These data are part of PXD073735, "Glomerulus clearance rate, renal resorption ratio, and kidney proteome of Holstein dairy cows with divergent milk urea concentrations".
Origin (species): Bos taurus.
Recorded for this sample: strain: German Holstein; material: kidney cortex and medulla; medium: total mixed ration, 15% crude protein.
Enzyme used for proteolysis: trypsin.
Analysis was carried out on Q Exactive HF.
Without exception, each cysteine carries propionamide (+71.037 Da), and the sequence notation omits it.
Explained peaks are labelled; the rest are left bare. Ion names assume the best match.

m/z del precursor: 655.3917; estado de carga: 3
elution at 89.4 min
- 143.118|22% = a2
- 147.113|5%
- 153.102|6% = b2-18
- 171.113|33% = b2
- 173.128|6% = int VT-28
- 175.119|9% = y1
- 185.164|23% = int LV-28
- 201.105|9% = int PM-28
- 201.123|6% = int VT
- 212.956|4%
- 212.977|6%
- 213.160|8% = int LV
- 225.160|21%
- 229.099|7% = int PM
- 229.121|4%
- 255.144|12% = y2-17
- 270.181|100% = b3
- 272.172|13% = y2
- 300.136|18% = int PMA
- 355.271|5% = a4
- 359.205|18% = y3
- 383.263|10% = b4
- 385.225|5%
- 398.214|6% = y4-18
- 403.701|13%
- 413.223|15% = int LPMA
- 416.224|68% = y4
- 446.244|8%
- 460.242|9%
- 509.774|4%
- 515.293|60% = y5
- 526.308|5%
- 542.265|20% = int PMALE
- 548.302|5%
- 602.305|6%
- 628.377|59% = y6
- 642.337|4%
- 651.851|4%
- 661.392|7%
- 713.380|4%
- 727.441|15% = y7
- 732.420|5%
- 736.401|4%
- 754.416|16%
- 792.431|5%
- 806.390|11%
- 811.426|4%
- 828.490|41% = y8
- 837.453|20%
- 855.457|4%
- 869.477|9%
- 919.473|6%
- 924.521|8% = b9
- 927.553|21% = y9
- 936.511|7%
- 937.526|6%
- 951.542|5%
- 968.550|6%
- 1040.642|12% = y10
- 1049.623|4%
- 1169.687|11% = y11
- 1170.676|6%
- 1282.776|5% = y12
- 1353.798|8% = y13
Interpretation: GLVLPMALELVTVLVGSPR
Certainty: 0.99
Mods: none
Formula: C90H158N22O24S
Precursor mass error: -0.4 ppm
Intensity explained: 74%
Bonds covered: 16 of 18
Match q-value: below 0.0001
Protein: Galactokinase (GALK1, A6H768)
Protein positions: 50-68
Species: Bos taurus
Residues whose order the peaks leave open: G1-L2, P5-M6